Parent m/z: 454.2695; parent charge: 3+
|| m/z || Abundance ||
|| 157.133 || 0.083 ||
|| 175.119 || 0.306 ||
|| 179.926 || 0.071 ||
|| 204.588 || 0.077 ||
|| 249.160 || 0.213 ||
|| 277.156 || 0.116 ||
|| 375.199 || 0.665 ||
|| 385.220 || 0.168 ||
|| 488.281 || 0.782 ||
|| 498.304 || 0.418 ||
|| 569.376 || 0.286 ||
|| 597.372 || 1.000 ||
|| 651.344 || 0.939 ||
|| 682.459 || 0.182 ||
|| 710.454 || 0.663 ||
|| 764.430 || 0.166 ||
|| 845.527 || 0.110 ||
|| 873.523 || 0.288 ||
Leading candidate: LRDLVIYLAER (prob. 99%)
Mods: none
Elemental formula: C62H105N17O17
Theoretical neutral mass: 1359.7874 Da
Matched intensity: 96%
Backbone bonds with an ion: 7 of 10
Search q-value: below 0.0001
Protein match: Glyceraldehyde-3-phosphate dehydrogenase (gap, O67161)
Location: 330-340
Organism: Aquifex aeolicus
Stretches of unproven order: L1-D3, A9-E10
Explained peaks: 175.119 -> y1; 249.160 -> int IY-CO; 277.156 -> int IY; 375.199 -> y3; 385.220 -> b3; 488.281 -> y4; 498.304 -> b4; 569.376 -> a5; 597.372 -> b5; 651.344 -> y5; 682.459 -> a6; 710.454 -> b6; 764.430 -> y6; 845.527 -> a7; 873.523 -> b7

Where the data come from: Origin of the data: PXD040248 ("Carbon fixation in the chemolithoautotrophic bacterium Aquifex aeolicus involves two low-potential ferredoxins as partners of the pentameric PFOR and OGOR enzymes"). The origin of the sample is Aquifex aeolicus. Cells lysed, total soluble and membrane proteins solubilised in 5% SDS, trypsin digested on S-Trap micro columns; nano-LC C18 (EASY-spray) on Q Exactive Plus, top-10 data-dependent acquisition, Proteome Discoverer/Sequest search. Sample details: strain: VF5; material: cells; medium: SME mineral medium with H2/CO2 and thiosulfate; time: late exponential phase; extract: soluble fraction. Proteins were cut into peptides with trypsin. Peptides were fragmented with HCD.